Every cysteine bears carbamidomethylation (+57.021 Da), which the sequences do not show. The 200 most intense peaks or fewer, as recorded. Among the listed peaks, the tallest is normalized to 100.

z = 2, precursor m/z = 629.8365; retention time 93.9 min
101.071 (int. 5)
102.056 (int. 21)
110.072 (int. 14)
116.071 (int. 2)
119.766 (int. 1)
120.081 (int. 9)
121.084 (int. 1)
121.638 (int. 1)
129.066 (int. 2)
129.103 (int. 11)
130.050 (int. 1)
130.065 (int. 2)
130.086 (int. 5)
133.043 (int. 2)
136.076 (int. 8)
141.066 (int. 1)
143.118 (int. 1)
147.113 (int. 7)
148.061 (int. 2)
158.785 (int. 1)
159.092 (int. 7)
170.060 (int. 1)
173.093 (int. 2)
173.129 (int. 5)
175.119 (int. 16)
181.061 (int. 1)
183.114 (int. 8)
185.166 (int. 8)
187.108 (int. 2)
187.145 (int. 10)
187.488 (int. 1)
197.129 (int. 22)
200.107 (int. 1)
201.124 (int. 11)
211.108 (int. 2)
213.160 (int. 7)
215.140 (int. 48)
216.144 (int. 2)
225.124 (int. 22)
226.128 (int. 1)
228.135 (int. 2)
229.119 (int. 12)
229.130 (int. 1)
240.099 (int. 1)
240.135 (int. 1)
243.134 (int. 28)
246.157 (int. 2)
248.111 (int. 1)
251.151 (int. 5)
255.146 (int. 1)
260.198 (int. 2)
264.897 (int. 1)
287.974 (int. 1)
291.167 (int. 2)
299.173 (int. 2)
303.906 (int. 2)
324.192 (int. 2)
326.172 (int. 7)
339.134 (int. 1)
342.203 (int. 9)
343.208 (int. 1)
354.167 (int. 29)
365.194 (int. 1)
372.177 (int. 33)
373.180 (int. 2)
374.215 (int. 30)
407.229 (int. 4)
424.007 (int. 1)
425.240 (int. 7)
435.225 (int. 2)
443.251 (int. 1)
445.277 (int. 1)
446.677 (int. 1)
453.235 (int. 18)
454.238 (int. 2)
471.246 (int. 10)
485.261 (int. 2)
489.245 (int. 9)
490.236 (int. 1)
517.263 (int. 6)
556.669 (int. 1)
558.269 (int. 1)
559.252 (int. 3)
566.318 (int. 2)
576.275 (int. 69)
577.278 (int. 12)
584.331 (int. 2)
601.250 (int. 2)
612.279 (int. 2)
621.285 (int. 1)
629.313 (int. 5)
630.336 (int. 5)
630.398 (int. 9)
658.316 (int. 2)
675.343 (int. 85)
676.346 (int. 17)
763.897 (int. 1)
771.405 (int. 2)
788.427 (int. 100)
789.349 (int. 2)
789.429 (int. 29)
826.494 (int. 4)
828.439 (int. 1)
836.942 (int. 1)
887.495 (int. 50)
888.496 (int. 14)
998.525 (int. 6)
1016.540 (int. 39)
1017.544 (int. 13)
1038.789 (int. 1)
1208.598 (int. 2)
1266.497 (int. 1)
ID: Q[Deamidated]LEVLVSDQAR 0.99
Elemental formula: C53H91N15O20
Explained intensity: 78%
Bonds covered: 9 of 10
From protein: Keratin, type II cuticular Hb4 (KRT84, Q9NSB2)
Organism: Homo sapiens
Fragment ions:
101.071: imm Q
102.056: a(1)
175.119: y(1)
185.166: VL-CO internal
187.108: VS internal
201.124: EV-CO internal
211.108: EV-H2O internal
213.160: VL internal
215.140: a(2)
216.144: a(2) 13C
225.124: b(2)-H2O
226.128: b(2)-H2O 13C
229.119: EV internal
229.130: y(2)-NH3
243.134: b(2)
246.157: y(2)
324.192: LEV-H2O internal
342.203: LEV internal
343.208: LEV internal 13C
354.167: b(3)-H2O
372.177: b(3)
373.180: b(3) 13C
374.215: y(3)
443.251: a(4)
453.235: b(4)-H2O
454.238: b(4)-H2O 13C
471.246: b(4)
489.245: y(4)
558.269: y(5)-H2O
559.252: y(5)-NH3
566.318: b(5)-H2O
576.275: y(5)
577.278: y(5) 13C
584.331: b(5)
658.316: y(6)-NH3
675.343: y(6)
676.346: y(6) 13C
771.405: y(7)-NH3
788.427: y(7)
789.429: y(7) 13C
887.495: y(8)
888.496: y(8) 13C
998.525: y(9)-H2O
1016.540: y(9)
1017.544: y(9) 13C

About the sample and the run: The biological material was derived from Homo sapiens. Sample details: material: stimulated saliva; extract: LysC and trypsin digest; method: nano-LC C18 reversed phase, Q Exactive HF, top12 DDA HCD. The digestion used trypsin. For these spectra the fragmentation method was HCD.